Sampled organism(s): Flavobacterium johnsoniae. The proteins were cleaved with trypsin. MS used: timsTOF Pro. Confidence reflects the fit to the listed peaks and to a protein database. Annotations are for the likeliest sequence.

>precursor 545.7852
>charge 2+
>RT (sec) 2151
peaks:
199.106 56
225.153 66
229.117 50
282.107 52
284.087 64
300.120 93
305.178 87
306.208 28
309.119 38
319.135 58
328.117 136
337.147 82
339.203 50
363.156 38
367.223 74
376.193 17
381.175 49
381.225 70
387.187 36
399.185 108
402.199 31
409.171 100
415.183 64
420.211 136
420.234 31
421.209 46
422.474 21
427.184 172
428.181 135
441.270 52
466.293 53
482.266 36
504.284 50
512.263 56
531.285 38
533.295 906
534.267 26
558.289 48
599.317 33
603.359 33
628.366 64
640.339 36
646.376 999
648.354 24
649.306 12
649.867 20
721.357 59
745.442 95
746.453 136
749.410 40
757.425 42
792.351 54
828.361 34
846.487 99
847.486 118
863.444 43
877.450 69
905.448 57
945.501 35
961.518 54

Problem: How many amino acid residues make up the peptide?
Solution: Residues: 10.

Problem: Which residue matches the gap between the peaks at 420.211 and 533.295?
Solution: The gap equals 113.084 and corresponds to leucine or isoleucine (L/I), which has a residue mass of 113.084.

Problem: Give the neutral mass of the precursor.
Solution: Take the m/z, subtract 1.00728, multiply what remains by 2, and you get 1089.556 Da.

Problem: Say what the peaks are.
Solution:
646.38 → y6+
533.30 → y5+
427.18 → b4-H2O+
328.12 → b3-H2O+
420.21 → y4+
846.49 → y8+
745.44 → y7+
305.18 → y3+
628.37 → y6-H2O+
961.52 → y9+
441.27 → VLLD internal
229.12 → LD internal
387.19 → LDSA internal
402.20 → y4-H2O+

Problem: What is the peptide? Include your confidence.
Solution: EDTVLLDSAK
Match confidence: confident, 99%